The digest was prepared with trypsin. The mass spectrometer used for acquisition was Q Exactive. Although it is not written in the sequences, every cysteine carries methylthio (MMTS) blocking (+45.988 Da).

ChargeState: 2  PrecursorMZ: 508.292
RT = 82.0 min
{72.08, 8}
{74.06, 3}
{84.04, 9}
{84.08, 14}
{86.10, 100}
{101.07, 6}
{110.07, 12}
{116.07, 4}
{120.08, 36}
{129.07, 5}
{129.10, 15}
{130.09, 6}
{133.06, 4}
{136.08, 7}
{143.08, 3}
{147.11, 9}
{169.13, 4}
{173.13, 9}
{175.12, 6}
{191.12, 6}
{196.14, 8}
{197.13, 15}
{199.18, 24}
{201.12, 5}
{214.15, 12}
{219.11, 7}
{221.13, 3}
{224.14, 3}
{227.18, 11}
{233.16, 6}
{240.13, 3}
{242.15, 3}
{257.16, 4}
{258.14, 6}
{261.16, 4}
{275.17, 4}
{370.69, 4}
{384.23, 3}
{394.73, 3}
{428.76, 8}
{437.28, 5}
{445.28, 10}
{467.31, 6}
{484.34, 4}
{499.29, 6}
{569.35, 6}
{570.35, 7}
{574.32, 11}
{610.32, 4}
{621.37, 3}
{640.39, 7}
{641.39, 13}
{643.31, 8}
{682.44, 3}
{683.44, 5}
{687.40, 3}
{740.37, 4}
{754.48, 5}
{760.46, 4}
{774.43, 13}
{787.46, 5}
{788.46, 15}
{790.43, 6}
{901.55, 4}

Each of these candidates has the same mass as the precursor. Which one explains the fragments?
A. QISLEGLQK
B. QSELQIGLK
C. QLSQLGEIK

Best fit: A
Looking at matched b and y ions, we get 7 for A, 1 for B and 4 for C.

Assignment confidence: 99%
Explained peaks: immonium E-H2O (84.04), immonium K-NH3 (84.08), immonium L/I (86.10), a1 (101.07), y1-H2O (129.10), y1-NH3 (130.09), y1 (147.11), a2 (214.15), b2-H2O (224.14), b2 (242.15), y2-H2O (257.16), y2-NH3 (258.14), y2 (275.17), y4 (445.28), precursor-H2O 2+ (499.29), y5 (574.32), b6-H2O (610.32), y6 (687.40), y7 (774.43)